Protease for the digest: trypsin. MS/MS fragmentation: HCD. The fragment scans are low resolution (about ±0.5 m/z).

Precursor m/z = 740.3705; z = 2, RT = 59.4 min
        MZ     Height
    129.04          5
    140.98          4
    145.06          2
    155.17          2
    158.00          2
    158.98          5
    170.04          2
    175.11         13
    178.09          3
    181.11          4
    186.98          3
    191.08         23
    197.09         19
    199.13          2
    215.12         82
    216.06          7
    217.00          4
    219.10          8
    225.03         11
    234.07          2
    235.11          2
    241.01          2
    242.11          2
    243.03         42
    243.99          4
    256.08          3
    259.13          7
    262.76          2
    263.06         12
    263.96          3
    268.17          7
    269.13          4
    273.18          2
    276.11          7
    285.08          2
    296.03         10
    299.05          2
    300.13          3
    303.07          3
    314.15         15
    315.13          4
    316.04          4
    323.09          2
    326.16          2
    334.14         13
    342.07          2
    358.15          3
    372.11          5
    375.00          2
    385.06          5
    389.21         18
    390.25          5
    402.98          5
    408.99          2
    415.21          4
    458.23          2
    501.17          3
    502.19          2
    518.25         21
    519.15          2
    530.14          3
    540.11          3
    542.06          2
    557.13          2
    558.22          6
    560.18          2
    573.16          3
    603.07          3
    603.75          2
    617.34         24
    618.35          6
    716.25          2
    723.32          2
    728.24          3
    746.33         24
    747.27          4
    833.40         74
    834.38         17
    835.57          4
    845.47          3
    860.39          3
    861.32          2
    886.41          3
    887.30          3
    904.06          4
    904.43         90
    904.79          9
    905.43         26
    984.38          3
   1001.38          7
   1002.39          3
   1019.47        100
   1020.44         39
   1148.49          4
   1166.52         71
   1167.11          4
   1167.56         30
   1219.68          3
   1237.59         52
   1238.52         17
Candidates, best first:
- ELAFDASEVELTR (prob. 99%)
Calculated monoisotopic mass: 1478.7253 Da; Error: +0.8 ppm; Intensity explained: 70%; Bonds covered: 11 of 12; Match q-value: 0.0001; Residues whose order the peaks leave open: E1-L2
Peak annotations: {"y(1)+": 175.11, "a(2)+": 215.12, "b(2)-H2O+": 225.03, "b(2)+": 243.03, "y(2)-NH3+": 259.13, "y(2)+": 276.11, "b(3)-H2O+": 296.03, "b(3)+": 314.15, "y(3)+": 389.21, "y(3)+ 13C": 390.25, "y(4)+": 518.25, "y(4)+ 13C": 519.15, "b(5)-H2O+": 558.22, "y(5)+": 617.34, "y(5)+ 13C": 618.35, "b(7)-H2O+": 716.25, "y(6)+": 746.33, "y(6)+ 13C": 747.27, "y(7)+": 833.40, "y(7)+ 13C": 834.38, "y(8)-H2O+": 886.41, "y(8)+": 904.43, "y(9)-H2O+": 1001.38, "y(9)+": 1019.47, "y(9)+ 13C": 1020.44, "y(10)-H2O+": 1148.49, "y(10)+": 1166.52, "y(11)+": 1237.59, "y(11)+ 13C": 1238.52}